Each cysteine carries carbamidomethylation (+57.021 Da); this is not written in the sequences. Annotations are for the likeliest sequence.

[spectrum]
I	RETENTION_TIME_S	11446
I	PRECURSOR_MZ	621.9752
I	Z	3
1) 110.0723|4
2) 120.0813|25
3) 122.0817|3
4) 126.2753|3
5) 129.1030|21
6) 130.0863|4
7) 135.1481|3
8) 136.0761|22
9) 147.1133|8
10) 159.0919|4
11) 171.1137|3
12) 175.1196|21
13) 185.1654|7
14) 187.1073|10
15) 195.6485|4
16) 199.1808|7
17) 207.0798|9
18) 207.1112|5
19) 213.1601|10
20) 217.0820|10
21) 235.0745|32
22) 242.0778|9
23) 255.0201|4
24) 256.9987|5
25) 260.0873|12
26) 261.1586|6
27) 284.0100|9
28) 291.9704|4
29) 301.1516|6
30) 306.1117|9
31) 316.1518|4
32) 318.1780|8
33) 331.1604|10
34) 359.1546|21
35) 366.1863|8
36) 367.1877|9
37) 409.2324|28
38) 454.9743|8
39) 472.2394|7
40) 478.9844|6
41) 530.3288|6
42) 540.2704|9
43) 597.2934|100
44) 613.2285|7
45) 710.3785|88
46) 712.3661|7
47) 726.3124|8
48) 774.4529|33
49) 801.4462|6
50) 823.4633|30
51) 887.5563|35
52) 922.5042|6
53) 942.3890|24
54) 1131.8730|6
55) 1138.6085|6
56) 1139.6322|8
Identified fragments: 597.2934 is y5 | 710.3785 is y6 | 235.0745 is b2 | 823.4633 is y7 | 409.2324 is y3 | 942.3890 is b9 | 136.0761 is Imm-Y | 175.1196 is y1 | 217.0820 is int. TD | 213.1601 is int. VI | 207.0798 is a2 | 306.1117 is b3 | 540.2704 is y4 | 726.3124 is b7 | 185.1654 is int. VI-CO | 613.2285 is b6 | 1138.6085 is y10 | 316.1518 is int. TDV | 110.0723 is Imm-H | 171.1137 is int. GI
Ranking: {"M[+15.9949]SAYSGITDVIIGMPHR": 0.99}
Modified residues: oxidation on M1
Elemental formula: C80H130N22O25S2
Precursor error: +1.0 ppm
Share of listed intensity explained: 56%
Protein's organism: Homo sapiens

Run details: Organism(s): Homo sapiens. Recorded for this sample: strain: HEK293T; material: cells; method: Q Exactive, data-dependent MS/MS. The protease here was trypsin. The fragmentation method was HCD.